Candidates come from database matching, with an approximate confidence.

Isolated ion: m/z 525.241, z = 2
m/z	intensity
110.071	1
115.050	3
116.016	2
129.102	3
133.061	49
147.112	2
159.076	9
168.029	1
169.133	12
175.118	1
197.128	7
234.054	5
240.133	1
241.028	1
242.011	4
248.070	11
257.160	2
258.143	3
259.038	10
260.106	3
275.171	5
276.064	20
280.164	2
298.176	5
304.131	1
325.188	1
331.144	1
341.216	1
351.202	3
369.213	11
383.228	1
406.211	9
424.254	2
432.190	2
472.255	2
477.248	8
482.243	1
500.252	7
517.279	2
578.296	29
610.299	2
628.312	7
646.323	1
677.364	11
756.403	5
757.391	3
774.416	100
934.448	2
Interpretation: DC[Carbamidomethyl]PVTAMQK
How sure: 0.99
Mods: carbamidomethylation on C2
Formula: C42H72N12O15S2
Intensity explained: 72%
Bond coverage: 8 of 8
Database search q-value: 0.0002
Residues the ladder does not order: none
Annotation:
129.102: y1-H2O
147.112: y1
169.133: int. PV-CO
197.128: int. PV
248.070: a2
257.160: y2-H2O
258.143: y2-NH3
260.106: int. MQ
275.171: y2
276.064: b2
280.164: int. PVT-H2O
298.176: int. PVT
304.131: int. TAM
331.144: int. AMQ
369.213: int. PVTA
406.211: y3
432.190: int. TAMQ
477.248: y4
500.252: int. PVTAM
578.296: y5
628.312: int. PVTAMQ
677.364: y6
756.403: y7-H2O
757.391: y7-NH3
774.416: y7
934.448: y8

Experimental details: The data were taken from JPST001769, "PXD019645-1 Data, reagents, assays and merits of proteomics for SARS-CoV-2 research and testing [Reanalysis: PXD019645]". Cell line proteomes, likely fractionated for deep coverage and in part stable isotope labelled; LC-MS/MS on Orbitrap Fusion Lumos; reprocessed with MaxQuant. For digestion, trypsin was used. Recorded on Orbitrap Fusion Lumos.